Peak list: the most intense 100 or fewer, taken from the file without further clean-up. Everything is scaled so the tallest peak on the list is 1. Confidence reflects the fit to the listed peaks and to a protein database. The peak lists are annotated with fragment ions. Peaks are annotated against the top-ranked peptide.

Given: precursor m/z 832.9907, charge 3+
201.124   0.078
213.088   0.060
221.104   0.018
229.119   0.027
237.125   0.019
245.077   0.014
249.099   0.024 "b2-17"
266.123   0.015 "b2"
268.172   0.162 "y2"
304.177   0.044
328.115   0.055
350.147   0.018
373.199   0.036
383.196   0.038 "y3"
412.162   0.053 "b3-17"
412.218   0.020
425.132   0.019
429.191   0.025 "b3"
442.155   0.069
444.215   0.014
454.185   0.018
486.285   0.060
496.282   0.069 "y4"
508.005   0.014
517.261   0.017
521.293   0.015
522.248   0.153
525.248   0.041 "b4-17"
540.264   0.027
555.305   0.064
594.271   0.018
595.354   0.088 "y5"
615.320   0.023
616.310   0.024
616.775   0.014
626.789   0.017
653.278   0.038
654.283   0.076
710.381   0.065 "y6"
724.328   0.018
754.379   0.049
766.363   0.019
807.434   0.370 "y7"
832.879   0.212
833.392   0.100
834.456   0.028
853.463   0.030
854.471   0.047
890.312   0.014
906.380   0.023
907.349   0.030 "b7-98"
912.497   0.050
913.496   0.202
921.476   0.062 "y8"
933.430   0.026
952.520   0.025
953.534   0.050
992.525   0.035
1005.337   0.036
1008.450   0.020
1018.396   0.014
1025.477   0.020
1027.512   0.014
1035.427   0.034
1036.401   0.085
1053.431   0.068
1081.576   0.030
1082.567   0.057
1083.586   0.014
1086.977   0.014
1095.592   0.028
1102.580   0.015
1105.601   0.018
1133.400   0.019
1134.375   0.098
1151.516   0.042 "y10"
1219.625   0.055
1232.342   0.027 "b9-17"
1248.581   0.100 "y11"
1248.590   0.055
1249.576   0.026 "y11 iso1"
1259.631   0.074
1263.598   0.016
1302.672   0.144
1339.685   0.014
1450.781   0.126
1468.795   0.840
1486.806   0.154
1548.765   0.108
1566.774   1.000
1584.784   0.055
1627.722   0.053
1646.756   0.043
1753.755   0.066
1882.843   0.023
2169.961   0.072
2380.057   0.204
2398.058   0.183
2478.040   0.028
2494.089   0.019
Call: QHYLS[+79.9663]S[+79.9663]EDEPDDNPDVLDSR[+6.0201] [0.99]
Precursor mass error: +1.6 ppm; Explained intensity: 17%; Bonds covered: 11 of 19; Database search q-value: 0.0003; Source protein: Biorientation of chromosomes in cell division protein 1-like 1 (BOD1L1, Q8NFC6); Residues: 2775-2794; Species: Homo sapiens; Precursor neutral mass: 2495.950 Da; Stretches of unproven order: Q1-H2, L4-E9, S19-R20

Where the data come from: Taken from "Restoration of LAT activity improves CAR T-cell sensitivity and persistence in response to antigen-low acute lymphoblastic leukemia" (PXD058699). Source species: Homo sapiens. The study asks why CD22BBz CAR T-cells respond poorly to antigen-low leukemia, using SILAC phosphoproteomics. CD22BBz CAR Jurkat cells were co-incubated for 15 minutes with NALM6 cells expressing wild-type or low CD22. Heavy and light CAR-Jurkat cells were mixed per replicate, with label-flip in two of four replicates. The peptides come from proteins digested with trypsin. Spectra were acquired on Q Exactive HF-X. Fragment m/z values are singly charged equivalents where a charge could be assigned, and as recorded otherwise.